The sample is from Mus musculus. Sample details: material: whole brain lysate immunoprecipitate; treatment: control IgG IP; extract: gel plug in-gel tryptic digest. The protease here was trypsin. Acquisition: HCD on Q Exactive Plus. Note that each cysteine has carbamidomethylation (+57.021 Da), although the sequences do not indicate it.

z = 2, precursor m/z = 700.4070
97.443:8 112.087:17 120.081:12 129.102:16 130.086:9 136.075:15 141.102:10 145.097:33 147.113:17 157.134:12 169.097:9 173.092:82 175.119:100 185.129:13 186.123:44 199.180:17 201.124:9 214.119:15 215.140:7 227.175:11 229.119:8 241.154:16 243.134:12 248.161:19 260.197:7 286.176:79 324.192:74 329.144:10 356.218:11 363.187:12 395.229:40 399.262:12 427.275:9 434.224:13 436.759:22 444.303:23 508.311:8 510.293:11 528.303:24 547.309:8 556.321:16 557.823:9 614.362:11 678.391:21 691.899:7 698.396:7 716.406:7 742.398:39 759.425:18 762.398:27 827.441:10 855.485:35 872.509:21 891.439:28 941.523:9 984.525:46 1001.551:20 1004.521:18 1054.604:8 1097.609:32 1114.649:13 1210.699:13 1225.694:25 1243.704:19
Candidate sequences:
1. TALLELWELRR (very high, 99%)
Modifications: none
Formula: C64H106N18O17
Mass error: +0.8 ppm
Intensity explained: 59%
Backbone bonds with an ion: 7 of 10
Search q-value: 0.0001
Species: Mus musculus
Neutral mass: 1398.799 Da
Order taken from the database: T1-A2, W7-E8, L9-R10
Interpreted peaks: 112.087 = imm(R-NH3), 145.097 = a2, 157.134 = internal-AL-CO, 173.092 = b2, 175.119 = y1, 185.129 = internal-AL, 199.180 = internal-LL-CO, 215.140 = internal-LE-CO, 227.175 = internal-LL, 243.134 = internal-LE, 286.176 = b3, 356.218 = internal-LLE, 399.262 = b4, 427.275 = y3-NH3, 436.759 = y6^2, 444.303 = y3, 510.293 = b5-H2O, 528.303 = b5, 556.321 = y4-NH3, 557.823 = y8^2, 614.362 = y9^2, 691.899 = parent-NH3^2, 742.398 = y5-NH3, 759.425 = y5, 855.485 = y6-NH3, 872.509 = y6, 984.525 = y7-NH3, 1001.551 = y7, 1097.609 = y8-NH3, 1210.699 = y9-NH3, 1225.694 = b10